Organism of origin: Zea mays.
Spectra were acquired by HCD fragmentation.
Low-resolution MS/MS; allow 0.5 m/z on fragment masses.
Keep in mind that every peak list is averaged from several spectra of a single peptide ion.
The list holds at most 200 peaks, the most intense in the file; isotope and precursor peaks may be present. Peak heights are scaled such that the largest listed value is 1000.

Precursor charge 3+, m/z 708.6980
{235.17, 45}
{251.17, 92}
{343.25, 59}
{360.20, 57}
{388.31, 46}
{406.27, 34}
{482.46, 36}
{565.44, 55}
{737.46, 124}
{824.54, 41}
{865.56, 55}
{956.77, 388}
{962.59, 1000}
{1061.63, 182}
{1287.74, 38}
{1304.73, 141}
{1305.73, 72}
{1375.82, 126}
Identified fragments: 565.44 = y4 | 737.46 = y6 | 865.56 = y7 | 956.77 = y16++ | 962.59 = y8 | 1061.63 = y9 | 1287.74 = y11-NH3 | 1304.73 = y11 | 1305.73 = y11 M+1 | 1375.82 = y12
ID: IVMELYANEVPKTAENFR
Chance of being right: 0.90
Formula: C95H150N24O29S; Matched intensity: 84%; From protein: Peptidyl-prolyl cis-trans isomerase (CYP, P21569); Protein positions: 20-37